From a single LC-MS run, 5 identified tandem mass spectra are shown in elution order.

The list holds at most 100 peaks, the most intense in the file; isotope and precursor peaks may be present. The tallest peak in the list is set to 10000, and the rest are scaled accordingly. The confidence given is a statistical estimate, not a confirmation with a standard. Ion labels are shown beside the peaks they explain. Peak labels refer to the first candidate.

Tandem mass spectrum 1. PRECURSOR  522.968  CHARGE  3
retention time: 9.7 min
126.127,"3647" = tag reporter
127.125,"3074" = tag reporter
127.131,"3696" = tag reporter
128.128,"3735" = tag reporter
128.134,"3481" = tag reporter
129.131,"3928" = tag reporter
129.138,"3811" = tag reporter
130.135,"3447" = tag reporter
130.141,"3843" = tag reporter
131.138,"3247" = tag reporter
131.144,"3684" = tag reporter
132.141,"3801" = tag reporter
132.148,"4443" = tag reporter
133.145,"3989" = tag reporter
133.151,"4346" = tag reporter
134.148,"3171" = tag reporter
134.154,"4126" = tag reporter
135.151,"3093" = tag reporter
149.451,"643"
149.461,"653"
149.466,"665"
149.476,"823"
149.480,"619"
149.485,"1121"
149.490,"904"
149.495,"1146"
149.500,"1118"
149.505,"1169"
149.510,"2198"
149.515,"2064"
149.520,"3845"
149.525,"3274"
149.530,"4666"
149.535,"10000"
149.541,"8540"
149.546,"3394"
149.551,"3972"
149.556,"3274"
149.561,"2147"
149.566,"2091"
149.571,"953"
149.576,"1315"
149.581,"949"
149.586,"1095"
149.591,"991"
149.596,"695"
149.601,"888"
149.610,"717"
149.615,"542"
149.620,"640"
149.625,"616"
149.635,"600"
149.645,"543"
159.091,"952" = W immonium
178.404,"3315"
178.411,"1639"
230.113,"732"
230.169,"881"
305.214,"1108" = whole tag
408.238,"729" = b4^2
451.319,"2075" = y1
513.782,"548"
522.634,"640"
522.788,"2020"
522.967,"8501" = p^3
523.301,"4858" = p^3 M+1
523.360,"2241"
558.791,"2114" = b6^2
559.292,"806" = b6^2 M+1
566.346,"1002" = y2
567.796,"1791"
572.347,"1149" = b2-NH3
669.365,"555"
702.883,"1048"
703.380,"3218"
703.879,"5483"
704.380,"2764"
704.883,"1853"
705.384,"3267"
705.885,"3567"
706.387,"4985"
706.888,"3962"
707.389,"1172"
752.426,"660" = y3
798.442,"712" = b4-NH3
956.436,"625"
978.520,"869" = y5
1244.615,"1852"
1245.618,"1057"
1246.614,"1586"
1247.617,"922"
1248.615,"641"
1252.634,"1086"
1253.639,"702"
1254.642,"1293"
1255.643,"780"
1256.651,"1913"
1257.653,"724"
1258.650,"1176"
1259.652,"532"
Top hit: [TMTpro]-QRPEWDK[TMTpro], 90%
Theoretical neutral mass: 1565.8811 Da | Bond coverage: 4 of 6 | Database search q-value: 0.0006 | Protein: Acyl-coenzyme A thioesterase 11 (ACOT11, Q8WXI4) | Protein's organism: Homo sapiens

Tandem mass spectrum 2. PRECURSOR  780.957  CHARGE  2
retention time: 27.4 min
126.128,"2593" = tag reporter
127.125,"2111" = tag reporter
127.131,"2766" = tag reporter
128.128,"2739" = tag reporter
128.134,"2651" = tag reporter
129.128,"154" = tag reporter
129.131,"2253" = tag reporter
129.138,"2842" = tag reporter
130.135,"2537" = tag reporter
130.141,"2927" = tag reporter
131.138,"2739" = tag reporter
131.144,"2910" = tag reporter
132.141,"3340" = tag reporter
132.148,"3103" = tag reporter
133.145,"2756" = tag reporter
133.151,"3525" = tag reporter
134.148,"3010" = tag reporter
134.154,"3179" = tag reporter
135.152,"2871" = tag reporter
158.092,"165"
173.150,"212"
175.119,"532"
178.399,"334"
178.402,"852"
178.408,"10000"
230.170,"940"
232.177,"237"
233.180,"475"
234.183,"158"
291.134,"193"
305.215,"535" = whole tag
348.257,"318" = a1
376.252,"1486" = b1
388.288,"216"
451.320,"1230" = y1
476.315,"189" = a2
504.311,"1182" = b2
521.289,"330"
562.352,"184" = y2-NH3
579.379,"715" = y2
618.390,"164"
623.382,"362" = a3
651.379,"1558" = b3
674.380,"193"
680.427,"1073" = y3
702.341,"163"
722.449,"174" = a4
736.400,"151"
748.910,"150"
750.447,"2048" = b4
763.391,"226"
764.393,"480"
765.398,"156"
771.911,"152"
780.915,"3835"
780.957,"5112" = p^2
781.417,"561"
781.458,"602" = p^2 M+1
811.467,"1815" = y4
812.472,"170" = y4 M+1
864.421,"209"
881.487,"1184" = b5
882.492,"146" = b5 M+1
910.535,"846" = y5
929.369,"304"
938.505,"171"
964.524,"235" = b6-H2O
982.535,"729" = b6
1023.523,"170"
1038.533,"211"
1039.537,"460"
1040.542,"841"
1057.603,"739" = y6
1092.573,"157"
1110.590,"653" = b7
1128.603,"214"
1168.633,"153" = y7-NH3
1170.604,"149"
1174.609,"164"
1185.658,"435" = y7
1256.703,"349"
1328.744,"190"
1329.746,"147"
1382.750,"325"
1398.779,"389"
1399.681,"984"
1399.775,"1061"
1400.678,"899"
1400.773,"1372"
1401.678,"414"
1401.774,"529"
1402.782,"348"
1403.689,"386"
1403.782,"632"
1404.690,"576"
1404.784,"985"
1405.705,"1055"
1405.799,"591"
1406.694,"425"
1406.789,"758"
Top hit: [TMTpro]-AQFVMTQK[TMTpro], 99%
Theoretical neutral mass: 1559.8991 Da | Bond coverage: 7 of 7 | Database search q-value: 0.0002 | Protein: Telomere length regulation protein TEL2 homolog (TELO2, Q9Y4R8) | Protein's organism: Homo sapiens

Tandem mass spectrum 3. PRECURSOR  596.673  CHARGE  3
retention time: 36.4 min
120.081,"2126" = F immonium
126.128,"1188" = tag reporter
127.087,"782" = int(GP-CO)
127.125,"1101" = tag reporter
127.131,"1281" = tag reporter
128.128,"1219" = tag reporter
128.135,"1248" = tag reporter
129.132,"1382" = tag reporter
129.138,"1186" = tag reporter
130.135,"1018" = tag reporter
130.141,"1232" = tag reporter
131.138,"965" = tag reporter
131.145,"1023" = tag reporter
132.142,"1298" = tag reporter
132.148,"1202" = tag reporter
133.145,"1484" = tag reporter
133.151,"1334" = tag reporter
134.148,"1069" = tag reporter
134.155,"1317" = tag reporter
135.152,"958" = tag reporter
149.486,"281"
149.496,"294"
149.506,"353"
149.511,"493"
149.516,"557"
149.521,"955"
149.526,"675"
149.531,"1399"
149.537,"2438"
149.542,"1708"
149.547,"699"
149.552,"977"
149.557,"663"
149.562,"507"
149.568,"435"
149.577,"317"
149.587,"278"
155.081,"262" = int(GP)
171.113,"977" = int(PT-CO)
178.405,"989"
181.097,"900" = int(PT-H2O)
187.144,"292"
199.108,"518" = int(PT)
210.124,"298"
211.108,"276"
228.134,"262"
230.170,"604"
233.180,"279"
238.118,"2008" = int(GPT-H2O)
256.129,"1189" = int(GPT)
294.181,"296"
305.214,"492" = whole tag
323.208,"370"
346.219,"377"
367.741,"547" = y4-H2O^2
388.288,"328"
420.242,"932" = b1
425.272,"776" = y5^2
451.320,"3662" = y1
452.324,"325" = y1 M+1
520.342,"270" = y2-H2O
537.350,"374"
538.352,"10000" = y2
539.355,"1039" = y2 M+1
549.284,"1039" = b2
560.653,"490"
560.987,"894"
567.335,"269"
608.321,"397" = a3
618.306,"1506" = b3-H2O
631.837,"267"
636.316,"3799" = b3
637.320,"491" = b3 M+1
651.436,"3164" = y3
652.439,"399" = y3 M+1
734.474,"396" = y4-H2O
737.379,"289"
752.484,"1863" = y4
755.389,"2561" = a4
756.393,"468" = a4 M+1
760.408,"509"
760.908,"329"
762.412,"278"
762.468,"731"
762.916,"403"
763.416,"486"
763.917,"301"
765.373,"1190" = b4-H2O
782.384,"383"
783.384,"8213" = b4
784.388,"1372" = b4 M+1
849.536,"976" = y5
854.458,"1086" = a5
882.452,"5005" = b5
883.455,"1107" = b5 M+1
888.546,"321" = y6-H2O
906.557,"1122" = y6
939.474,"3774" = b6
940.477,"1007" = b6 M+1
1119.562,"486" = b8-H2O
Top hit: [TMTpro]-DESFVGPTLSK[TMTpro], 99%
Theoretical neutral mass: 1786.9962 Da | Bond coverage: 10 of 10 | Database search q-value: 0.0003 | Protein: Angiogenic factor with G patch and FHA domains 1 (AGGF1, Q8N302) | Protein's organism: Homo sapiens

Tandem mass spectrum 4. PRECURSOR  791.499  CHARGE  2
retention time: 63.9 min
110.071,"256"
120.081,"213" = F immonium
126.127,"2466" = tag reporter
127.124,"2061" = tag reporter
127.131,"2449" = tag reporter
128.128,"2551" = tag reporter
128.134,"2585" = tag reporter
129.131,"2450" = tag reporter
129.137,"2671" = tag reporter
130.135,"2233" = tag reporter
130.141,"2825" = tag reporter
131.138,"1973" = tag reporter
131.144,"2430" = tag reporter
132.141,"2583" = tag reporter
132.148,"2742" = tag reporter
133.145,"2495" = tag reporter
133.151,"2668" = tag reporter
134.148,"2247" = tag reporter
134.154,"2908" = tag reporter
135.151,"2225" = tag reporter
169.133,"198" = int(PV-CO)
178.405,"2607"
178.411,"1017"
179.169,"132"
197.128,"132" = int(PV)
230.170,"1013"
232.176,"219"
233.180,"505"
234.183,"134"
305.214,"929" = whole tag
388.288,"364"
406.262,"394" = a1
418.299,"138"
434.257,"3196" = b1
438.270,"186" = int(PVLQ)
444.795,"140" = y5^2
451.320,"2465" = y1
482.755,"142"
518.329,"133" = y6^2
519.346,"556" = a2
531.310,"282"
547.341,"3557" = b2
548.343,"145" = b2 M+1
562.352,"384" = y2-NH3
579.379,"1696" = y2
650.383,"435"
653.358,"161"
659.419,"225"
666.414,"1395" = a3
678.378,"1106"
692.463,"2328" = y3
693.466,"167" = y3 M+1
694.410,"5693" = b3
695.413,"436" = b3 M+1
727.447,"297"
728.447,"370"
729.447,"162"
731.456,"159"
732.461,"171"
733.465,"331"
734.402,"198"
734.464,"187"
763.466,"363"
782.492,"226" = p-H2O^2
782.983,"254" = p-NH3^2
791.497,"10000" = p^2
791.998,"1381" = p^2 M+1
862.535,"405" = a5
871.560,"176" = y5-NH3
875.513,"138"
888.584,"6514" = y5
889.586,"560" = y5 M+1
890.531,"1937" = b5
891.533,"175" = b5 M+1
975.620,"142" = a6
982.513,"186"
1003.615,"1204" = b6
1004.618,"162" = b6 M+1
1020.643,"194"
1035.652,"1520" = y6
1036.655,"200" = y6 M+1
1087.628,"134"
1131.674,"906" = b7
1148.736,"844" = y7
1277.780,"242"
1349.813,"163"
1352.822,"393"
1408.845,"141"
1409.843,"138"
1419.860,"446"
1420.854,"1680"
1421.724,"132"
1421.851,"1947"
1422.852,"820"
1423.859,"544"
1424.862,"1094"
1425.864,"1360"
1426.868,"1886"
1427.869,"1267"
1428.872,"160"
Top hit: [TMTpro]-ELFPVLQK[TMTpro], 98%
Theoretical neutral mass: 1580.9787 Da | Bond coverage: 6 of 7 | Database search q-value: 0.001 | Protein: Integrator complex assembly factor BRAT1 (BRAT1, Q6PJG6) | Protein's organism: Homo sapiens

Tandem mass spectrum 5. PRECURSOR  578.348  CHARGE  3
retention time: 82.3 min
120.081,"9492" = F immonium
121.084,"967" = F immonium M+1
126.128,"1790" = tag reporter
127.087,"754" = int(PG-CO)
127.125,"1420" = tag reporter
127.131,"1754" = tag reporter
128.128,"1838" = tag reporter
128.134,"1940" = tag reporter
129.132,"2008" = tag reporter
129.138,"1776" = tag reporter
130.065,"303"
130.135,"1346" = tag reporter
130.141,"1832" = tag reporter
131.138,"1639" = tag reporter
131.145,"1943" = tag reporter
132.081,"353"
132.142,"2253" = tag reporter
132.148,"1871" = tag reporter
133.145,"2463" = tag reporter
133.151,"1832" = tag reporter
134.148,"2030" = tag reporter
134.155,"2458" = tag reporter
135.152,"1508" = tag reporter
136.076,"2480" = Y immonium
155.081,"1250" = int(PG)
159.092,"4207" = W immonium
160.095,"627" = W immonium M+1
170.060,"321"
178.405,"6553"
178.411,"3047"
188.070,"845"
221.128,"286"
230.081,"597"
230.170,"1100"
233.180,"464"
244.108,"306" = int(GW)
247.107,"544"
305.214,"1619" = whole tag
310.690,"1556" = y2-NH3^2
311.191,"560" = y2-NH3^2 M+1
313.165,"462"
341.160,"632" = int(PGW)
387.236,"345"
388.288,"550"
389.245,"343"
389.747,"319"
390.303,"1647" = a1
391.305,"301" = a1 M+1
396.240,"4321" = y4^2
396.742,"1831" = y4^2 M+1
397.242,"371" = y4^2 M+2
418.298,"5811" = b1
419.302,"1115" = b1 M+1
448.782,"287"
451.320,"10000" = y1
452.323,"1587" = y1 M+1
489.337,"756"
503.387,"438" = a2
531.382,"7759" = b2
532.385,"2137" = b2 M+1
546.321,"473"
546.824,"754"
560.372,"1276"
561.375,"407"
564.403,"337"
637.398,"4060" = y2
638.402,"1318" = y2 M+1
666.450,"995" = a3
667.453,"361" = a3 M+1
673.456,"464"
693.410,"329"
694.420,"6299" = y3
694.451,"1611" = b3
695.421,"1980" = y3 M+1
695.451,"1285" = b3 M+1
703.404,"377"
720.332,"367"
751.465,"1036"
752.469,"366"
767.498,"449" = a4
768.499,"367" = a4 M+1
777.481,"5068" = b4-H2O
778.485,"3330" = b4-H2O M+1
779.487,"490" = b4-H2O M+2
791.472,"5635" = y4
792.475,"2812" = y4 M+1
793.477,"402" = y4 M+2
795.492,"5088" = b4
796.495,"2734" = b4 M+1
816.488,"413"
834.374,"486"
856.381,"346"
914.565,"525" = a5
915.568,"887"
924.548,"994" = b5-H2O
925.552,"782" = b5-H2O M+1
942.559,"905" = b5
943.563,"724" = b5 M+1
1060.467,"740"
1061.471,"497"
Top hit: [TMTpro]-LLYTFPGWK[TMTpro], 99%
Theoretical neutral mass: 1732.0209 Da | Bond coverage: 8 of 8 | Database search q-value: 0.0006 | Protein: WD repeat-containing protein 36 (WDR36, Q8NI36) | Protein's organism: Homo sapiens

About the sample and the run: In terms of species, the sample is from Homo sapiens. Cells lysed in 8 M urea/EPPS, reduced (TCEP), alkylated (iodoacetamide), methanol-chloroform precipitated, trypsin digested, TMT labelled and fractionated; analysed on Orbitrap Fusion Lumos. Digestion protease: trypsin. Acquisition details: instrument Orbitrap Fusion Lumos, fragmentation HCD.